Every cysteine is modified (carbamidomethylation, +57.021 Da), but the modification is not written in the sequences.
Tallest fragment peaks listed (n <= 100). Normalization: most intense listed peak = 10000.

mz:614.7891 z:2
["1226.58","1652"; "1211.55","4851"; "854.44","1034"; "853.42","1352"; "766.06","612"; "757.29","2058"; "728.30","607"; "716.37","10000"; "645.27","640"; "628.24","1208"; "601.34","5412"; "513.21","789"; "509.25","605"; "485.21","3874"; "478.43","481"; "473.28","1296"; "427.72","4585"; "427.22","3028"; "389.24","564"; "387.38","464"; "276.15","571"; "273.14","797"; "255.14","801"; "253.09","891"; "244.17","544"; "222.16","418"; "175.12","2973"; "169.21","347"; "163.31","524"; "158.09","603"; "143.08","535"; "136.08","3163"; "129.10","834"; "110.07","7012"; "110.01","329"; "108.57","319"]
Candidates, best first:
  (-17.03)-QTYHDQLNAR (confidence 99%)
Cleavages seen: 5 of 9; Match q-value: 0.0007
Annotated peaks: [(175.12, "y1+"), (473.28, "y4+"), (601.34, "y5+"), (716.37, "y6+"), (853.42, "y7+"), (427.22, "y7++"), (513.21, "b4+"), (628.24, "b5+"), (158.09, "y1-NH3+"), (485.21, "a4+"), (253.09, "internal HD"), (110.07, "immonium H"), (136.08, "immonium Y")]

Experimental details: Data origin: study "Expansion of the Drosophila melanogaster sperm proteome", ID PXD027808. Sample source (organism): Drosophila melanogaster. Experimental condition: strain: w1118; material: sperm from seminal vesicles; time: 7 days old; medium: cornmeal medium. The digestion used trypsin. The mass spectrometer was Q Exactive.